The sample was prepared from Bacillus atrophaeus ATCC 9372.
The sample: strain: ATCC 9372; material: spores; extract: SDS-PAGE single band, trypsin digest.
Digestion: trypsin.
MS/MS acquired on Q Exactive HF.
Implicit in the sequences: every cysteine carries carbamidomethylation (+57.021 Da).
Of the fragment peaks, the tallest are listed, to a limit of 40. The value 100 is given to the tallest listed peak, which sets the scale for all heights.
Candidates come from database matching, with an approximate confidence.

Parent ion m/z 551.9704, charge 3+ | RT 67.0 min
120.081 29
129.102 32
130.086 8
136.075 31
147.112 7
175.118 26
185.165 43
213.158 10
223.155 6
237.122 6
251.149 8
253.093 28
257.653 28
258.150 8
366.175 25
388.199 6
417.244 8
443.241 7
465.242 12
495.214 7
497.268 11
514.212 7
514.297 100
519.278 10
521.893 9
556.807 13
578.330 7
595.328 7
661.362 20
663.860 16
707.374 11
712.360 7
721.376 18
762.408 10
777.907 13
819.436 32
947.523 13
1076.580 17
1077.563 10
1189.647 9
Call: VLDHIEKGTFPLER
Reliability: 0.99
PTMs: none
Precursor mass error: +0.5 ppm
Intensity explained: 77%
Backbone bonds with an ion: 12 of 13
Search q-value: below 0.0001
Protein match: ATP-dependent RNA helicase DbpA (dbpA, A0ABN3ZFV8)
Protein positions: 133-146
Taxon: Bacillus atrophaeus
Measured neutral mass: 1652.889 Da
Annotated peaks:
120.081 29 imm. F
129.102 32 ?
130.086 8 ?
136.075 31 ?
147.112 7 ?
175.118 26 y1
185.165 43 a2
213.158 10 b2
223.155 6 int HI-CO
237.122 6 ?
251.149 8 int HI
253.093 28 int DH
257.653 28 y4++
258.150 8 ?
366.175 25 int LDH
388.199 6 ?
417.244 8 y3
443.241 7 ?
465.242 12 b4
495.214 7 int DHIE
497.268 11 b9++
514.212 7 ?
514.297 100 y4
519.278 10 ?
521.893 9 ?
556.807 13 ?
578.330 7 b5
595.328 7 y10++
661.362 20 y5
663.860 16 y11++
707.374 11 b6
712.360 7 y12-H2O++
721.376 18 y12++
762.408 10 y6
777.907 13 y13++
819.436 32 y7
947.523 13 y8
1076.580 17 y9
1077.563 10 ?
1189.647 9 y10